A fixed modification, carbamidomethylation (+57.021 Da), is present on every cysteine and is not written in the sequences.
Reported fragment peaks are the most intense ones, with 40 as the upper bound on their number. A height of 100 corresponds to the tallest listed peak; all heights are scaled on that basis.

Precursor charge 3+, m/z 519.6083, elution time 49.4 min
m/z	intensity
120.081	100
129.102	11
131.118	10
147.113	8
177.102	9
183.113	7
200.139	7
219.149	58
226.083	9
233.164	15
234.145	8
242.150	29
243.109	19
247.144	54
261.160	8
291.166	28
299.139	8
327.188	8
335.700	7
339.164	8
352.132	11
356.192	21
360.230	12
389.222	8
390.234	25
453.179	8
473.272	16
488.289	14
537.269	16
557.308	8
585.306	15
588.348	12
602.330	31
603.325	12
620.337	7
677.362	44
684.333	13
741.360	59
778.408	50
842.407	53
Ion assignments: {"y1 +K": 147.113, "y2 +S": 234.145, "y3 +G": 291.166, "y4 +V": 390.234, "y5 +M[Oxidation]": 537.269, "y6 +F": 684.333, "y7 +G": 741.360, "y8 +T": 842.407, "b2 +VF": 247.144, "b3 +L": 360.230, "b4 +Q": 488.289, "b5 +N": 602.330, "y1-H2O": 129.102, "y5-CH4SO": 473.272, "y6-CH4SO": 620.337, "y7-CH4SO": 677.362, "y8-CH4SO": 778.408, "b5-NH3": 585.306, "a2": 219.149, "int(FL-CO)": 233.164, "int(LQ)": 242.150, "int(QN)": 243.109, "int(FL)": 261.160, "int(GFM[Oxidation])": 352.132, "int(LQN)": 356.192, "int(TGFM[Oxidation])": 453.179, "imm(F)": 120.081}
Top hit: VFLQNITGFM[Oxidation]VGSK
Assignment confidence: very strong
Elemental formula: C71H113N17O20S
Bonds covered: 12 of 13
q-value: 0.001
Termini: one end was not made by the enzyme

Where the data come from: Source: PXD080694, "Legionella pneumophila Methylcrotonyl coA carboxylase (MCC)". Organisms in this study: Legionella pneumophila subsp. pneumophila and Legionella pneumophila subsp. pneumophila str. Philadelphia 1. Endogenous methylcrotonyl-CoA carboxylase from Legionella pneumophila was purified by affinity chromatography and resolved by SDS-PAGE. Excised gel bands were analysed by mass spectrometry to confirm the protein components identified in the cryo-EM structure. The sample: strain: Philadelphia 1 (ATCC 33152); extract: StrepXT affinity purification, SDS-PAGE gel band. Digested with trypsin. These spectra were measured on Orbitrap Exploris 240.